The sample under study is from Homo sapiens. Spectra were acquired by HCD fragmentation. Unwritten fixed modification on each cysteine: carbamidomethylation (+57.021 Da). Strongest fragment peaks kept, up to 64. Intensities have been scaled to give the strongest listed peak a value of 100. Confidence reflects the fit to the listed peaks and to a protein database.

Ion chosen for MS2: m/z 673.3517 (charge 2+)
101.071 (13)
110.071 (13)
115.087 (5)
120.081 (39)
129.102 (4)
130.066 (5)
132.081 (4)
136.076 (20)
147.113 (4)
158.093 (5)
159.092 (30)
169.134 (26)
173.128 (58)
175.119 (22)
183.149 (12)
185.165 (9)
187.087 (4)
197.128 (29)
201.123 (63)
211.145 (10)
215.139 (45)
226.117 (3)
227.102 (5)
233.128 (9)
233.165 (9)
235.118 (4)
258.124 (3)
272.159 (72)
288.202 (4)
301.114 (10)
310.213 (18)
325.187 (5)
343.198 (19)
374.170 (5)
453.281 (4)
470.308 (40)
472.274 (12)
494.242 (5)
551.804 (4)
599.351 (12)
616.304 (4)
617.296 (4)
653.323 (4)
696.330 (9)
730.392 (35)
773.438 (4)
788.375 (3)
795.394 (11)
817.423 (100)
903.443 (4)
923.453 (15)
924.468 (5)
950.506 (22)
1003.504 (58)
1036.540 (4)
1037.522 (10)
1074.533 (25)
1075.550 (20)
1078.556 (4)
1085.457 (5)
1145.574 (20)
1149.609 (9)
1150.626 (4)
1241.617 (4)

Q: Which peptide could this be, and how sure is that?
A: SLAAWSMEPVVR
Estimated probability: 99%

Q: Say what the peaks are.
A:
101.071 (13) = n/a
110.071 (13) = n/a
115.087 (5) = n/a
120.081 (39) = n/a
129.102 (4) = n/a
130.066 (5) = n/a
132.081 (4) = n/a
136.076 (20) = n/a
147.113 (4) = n/a
158.093 (5) = y1-NH3
159.092 (30) = immonium W
169.134 (26) = internal PV-CO
173.128 (58) = a2
175.119 (22) = y1
183.149 (12) = n/a
185.165 (9) = n/a
187.087 (4) = n/a
197.128 (29) = internal PV
201.123 (63) = b2
211.145 (10) = n/a
215.139 (45) = n/a
226.117 (3) = n/a
227.102 (5) = internal EP
233.128 (9) = n/a
233.165 (9) = n/a
235.118 (4) = n/a
258.124 (3) = internal AW
272.159 (72) = b3
288.202 (4) = n/a
301.114 (10) = n/a
310.213 (18) = n/a
325.187 (5) = b4-H2O
343.198 (19) = b4
374.170 (5) = n/a
453.281 (4) = y4-NH3
470.308 (40) = y4
472.274 (12) = n/a
494.242 (5) = n/a
551.804 (4) = n/a
599.351 (12) = y5
616.304 (4) = b6
617.296 (4) = n/a
653.323 (4) = n/a
696.330 (9) = n/a
730.392 (35) = y6
773.438 (4) = n/a
788.375 (3) = n/a
795.394 (11) = n/a
817.423 (100) = y7
903.443 (4) = n/a
923.453 (15) = n/a
924.468 (5) = n/a
950.506 (22) = n/a
1003.504 (58) = y8
1036.540 (4) = n/a
1037.522 (10) = n/a
1074.533 (25) = y9
1075.550 (20) = n/a
1078.556 (4) = n/a
1085.457 (5) = n/a
1145.574 (20) = y10
1149.609 (9) = n/a
1150.626 (4) = n/a
1241.617 (4) = n/a

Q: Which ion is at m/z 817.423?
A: At m/z 817.423 the ion is y7, which denotes the last 7 residues (SMEPVVR), charge 1+.

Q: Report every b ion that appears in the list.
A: b2, b3, b4 and b6.

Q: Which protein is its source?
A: Perilipin-1 (PLIN1, O60240), residues 67 to 78.

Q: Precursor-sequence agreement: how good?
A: The theoretical value, m/z 673.3503, yields a relative error of +2.1 ppm.